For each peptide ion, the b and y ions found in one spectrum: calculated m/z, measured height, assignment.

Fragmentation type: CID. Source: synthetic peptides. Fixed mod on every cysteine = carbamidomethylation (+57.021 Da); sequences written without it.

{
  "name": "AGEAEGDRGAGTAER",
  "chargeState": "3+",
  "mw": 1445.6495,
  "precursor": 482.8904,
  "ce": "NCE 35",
  "mass": [129.066,175.119,188.103,238.627,258.108,267.138,302.656,304.162,329.146,331.167,375.199,393.672,409.217,422.183,458.188,466.731,476.246,486.212,495.242,515.210,533.268,536.736,559.763,595.281,604.305,630.237,636.776,659.803,661.326,688.313,786.338,817.427,843.359,914.396,971.418],
  "I": [0.1,0.7,0.2,0.5,12.5,1.0,0.3,0.9,9.5,0.5,4.7,3.6,3.8,5.0,26.4,5.4,2.0,3.0,73.0,1.3,14.3,2.7,41.5,100.0,1.1,0.7,0.6,33.1,3.0,16.0,0.6,0.1,0.5,0.4,0.2],
  "label": ["b2","y1","y3 2+","y4 2+","b3","y5 2+","y6 2+","y2","b4","y7 2+","y3","b8 2+","y8 2+","b9 2+","b5","y9 2+","y4","b11 2+","y10 2+","b6","y5","b12 2+","y11 2+","y12 2+","y6","b7","b14 2+","y13 2+","y7","y14 2+","b8","y8","b9","b10","b11"]
}

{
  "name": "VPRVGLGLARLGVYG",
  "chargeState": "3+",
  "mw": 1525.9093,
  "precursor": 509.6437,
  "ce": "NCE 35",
  "mass": [177.118,197.128,239.103,255.163,311.705,332.692,338.171,340.216,353.230,368.211,395.193,396.758,424.753,432.277,453.264,509.319,509.806,538.317,566.869,587.851,595.380,622.404,644.914,664.378,665.901,679.425,714.428,726.446,735.415,792.509,848.499,863.546,905.520,1019.647],
  "I": [0.1,0.1,15.1,0.1,0.4,0.1,3.2,0.7,0.3,1.0,1.3,6.9,1.5,4.7,2.4,0.1,0.1,0.2,3.7,0.1,11.4,2.0,100.0,3.4,1.8,1.7,3.8,19.1,6.9,0.9,0.6,0.3,0.6,0.1],
  "label": ["b3 2+","b2","y2","b5 2+","b6 2+","y6 2+","y3","b7 2+","b3","y7 2+","y4","b8 2+","y8 2+","b9 2+","y9 2+","b5","y10 2+","y11 2+","b11 2+","y12 2+","b12 2+","b6","b13 2+","y6","y13 2+","b7","y14 2+","b14 2+","y7","b8","y8","b9","y9","b10"]
}

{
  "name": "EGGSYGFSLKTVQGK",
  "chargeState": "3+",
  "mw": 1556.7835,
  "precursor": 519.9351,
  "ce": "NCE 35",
  "mass": [187.071,204.134,216.134,244.093,330.706,331.125,332.193,387.248,430.764,431.261,494.188,504.298,513.748,532.309,532.809,551.210,564.272,614.340,657.856,660.404,686.367,698.278,706.346,714.878,773.488,785.310,860.520,898.394,1026.489,1064.610],
  "I": [0.1,0.2,0.1,0.1,2.1,2.1,1.2,1.1,11.3,11.3,0.2,8.5,0.7,3.0,100.0,0.1,0.1,14.3,1.5,0.3,2.3,0.1,0.2,0.3,0.1,0.1,0.1,0.1,0.1,0.1],
  "label": ["b2","y2","y4 2+","b3","y6 2+","b4","y3","y7 2+","y8 2+","y4","b5","y9 2+","b10 2+","y5","y10 2+","b6","b11 2+","y11 2+","y12 2+","y6","y13 2+","b7","b14 2+","y14 2+","y7","b8","y8","b9","b10","y10"]
}

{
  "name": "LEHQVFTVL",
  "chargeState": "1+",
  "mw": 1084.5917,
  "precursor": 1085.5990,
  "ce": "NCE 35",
  "mass": [380.193,479.286,508.251,578.355,607.320,706.413,754.388,843.472,855.436,954.504,972.515],
  "I": [0.6,0.2,5.0,0.1,13.1,1.7,19.6,8.5,16.7,100.0,1.3],
  "label": ["b3","y4","b4","y5","b5","y6","b6","y7","b7","b8","y8"]
}

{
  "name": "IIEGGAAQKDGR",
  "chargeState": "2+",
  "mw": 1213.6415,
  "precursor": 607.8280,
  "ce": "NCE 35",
  "mass": [175.119,227.175,232.140,337.683,347.167,356.218,373.201,413.239,430.223,434.748,470.261,475.262,492.261,494.744,541.298,551.286,603.321,612.335,674.358,740.394,745.395,802.417,859.438,868.489,983.516,988.481,1040.537,1101.565],
  "I": [1.6,8.9,62.4,1.5,7.0,5.1,2.6,2.6,39.0,0.7,3.0,10.6,3.1,100.0,8.9,37.4,1.1,2.5,22.6,8.0,11.0,15.5,40.0,3.3,99.8,57.0,2.6,1.5],
  "label": ["y1","b2","y2","y6 2+","y3","b3","y7 2+","b4","y9 2+","b9 2+","b5","y4","b10 2+","y10 2+","b6","y11 2+","y5","b7","y6","b8","y7","y8","y9","b9","b10","y10","b11","y11"]
}

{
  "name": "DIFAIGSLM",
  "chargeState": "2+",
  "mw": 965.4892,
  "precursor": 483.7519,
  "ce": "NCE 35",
  "mass": [150.058,229.118,263.142,350.174,376.187,407.196,447.224,520.280,591.317,617.329,704.361,738.385,817.445,851.470],
  "I": [21.2,3.8,7.3,2.0,5.5,2.7,0.9,1.3,4.1,3.1,5.9,2.1,100.0,0.3],
  "label": ["y1","b2","y2","y3","b3","y4","b4","y5","y6","b6","b7","y7","b8","y8"]
}

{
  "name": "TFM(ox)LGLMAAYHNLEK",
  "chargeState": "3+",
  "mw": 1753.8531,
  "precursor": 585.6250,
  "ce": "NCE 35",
  "mass": [195.123,249.123,252.145,276.155,320.674,389.239,396.159,402.206,473.243,503.282,509.243,538.763,566.264,595.305,623.816,626.796,640.341,679.348,680.358,683.818,740.360,753.876,803.405,804.881,810.389,827.410,874.442,881.426,945.479,952.463,1076.519,1189.603,1246.625],
  "I": [0.1,6.8,0.1,0.7,0.5,1.8,3.5,2.0,3.3,13.2,4.4,5.5,5.2,3.3,16.5,1.0,4.6,7.8,26.1,3.5,7.1,100.0,3.5,4.1,1.3,3.7,2.5,0.9,2.0,0.6,1.7,0.3,0.2],
  "label": ["y3 2+","b2","y4 2+","y2","y5 2+","y3","b3","y6 2+","y8 2+","y4","b4","y9 2+","b5","y10 2+","y11 2+","b11 2+","y5","b6","y12 2+","b12 2+","b13 2+","y13 2+","y6","b14 2+","b7","y14 2+","y7","b8","y8","b9","y9","y10","y11"]
}

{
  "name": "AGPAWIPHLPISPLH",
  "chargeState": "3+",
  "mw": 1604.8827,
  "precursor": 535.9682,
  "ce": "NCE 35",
  "mass": [156.077,226.119,227.126,269.161,283.668,297.156,332.195,366.214,388.737,415.719,453.246,457.266,472.261,483.235,505.793,520.787,562.335,566.330,577.329,596.319,620.846,655.374,663.382,669.372,690.893,693.372,739.419,767.930,776.466,830.431,913.525,943.515,1010.578,1123.662,1153.652,1309.742],
  "I": [0.6,4.8,0.6,7.0,0.1,11.3,16.3,1.2,4.6,3.8,2.9,8.3,20.5,23.8,48.0,2.3,67.0,1.5,0.8,11.7,0.4,100.0,31.0,0.7,20.1,0.6,27.2,2.0,2.9,2.9,0.2,5.0,2.0,0.1,0.1,0.1],
  "label": ["y1","b3","y4 2+","y2","y5 2+","b4","y6 2+","y3","y7 2+","b8 2+","y4","y8 2+","b9 2+","b5","y9 2+","b10 2+","y10 2+","y5","b11 2+","b6","b12 2+","y11 2+","y6","b13 2+","y12 2+","b7","y13 2+","y14 2+","y7","b8","y8","b9","y9","y10","b11","y11"]
}

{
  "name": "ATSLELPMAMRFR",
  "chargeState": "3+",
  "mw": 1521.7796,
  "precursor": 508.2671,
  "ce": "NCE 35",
  "mass": [173.092,175.119,239.648,260.124,305.168,322.187,340.687,373.208,406.207,454.733,478.288,502.251,511.275,575.797,601.307,609.329,615.335,632.339,675.855,680.366,712.388,726.379,811.407,843.428,908.459,914.465,1045.506],
  "I": [7.1,1.3,0.3,2.1,0.1,0.3,0.4,3.0,0.7,9.8,1.9,30.1,2.5,34.8,0.5,0.3,1.5,21.0,100.0,0.4,0.7,2.0,0.1,0.2,0.1,0.1,0.1],
  "label": ["b2","y1","y3 2+","b3","y4 2+","y2","y5 2+","b4","y6 2+","y7 2+","y3","b5","y8 2+","y9 2+","b11 2+","y4","b6","y10 2+","y11 2+","y5","b7","y12 2+","y6","b8","y7","b9","b10"]
}